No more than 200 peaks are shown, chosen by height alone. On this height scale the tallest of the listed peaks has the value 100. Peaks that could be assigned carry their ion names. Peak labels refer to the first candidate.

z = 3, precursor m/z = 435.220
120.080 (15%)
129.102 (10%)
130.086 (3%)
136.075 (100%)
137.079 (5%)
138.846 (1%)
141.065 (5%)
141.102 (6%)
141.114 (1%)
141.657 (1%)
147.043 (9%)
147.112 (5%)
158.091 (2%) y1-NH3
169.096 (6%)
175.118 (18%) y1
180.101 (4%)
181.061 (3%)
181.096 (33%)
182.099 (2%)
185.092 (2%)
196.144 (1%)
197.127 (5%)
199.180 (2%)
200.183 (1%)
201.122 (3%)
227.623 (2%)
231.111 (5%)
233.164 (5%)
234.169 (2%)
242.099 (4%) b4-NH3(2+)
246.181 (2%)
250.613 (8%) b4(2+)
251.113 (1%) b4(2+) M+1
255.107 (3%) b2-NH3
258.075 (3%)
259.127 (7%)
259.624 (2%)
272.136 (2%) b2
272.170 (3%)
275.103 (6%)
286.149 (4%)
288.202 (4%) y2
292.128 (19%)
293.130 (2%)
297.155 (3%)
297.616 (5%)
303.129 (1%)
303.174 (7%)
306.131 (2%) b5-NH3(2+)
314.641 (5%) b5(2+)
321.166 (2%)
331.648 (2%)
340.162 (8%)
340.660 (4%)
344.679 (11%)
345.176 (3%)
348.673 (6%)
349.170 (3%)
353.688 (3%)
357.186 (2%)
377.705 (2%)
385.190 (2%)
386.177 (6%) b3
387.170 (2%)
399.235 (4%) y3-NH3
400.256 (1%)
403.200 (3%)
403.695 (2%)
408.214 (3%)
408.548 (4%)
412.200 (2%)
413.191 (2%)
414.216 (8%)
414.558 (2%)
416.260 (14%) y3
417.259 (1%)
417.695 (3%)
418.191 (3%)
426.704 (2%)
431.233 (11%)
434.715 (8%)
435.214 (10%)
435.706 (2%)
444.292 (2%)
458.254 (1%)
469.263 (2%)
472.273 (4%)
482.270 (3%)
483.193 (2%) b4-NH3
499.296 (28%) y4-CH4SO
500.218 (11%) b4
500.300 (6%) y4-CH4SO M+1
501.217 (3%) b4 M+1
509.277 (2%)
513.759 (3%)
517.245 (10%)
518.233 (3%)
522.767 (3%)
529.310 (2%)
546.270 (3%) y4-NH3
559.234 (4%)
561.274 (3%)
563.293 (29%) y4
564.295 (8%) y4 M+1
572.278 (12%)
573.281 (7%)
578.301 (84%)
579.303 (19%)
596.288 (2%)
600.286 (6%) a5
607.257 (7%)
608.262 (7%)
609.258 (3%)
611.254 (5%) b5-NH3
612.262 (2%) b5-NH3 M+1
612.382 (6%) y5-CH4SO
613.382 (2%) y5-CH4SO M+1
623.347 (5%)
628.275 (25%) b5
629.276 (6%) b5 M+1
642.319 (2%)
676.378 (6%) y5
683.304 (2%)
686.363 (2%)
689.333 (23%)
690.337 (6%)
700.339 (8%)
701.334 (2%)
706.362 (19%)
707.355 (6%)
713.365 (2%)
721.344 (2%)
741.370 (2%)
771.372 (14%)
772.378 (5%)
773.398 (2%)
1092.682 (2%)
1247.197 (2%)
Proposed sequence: DRNNQIM(+15.99)QLR
Certainty: 0.90
Next best: none found
Modifications: oxidation on M7
Theoretical neutral mass: 1302.6463 Da
Share of listed intensity explained: 24%
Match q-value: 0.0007
Protein match: Condensin complex subunit 1 (dpy-28, Q9U2M1)
Species: Caenorhabditis elegans
Order not shown by the fragments: D1-R2

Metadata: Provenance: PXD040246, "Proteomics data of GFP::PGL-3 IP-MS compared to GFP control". Origin (species): Caenorhabditis elegans. Digestion was done with trypsin. Which instrument and fragmentation? Orbitrap Exploris 480 and HCD.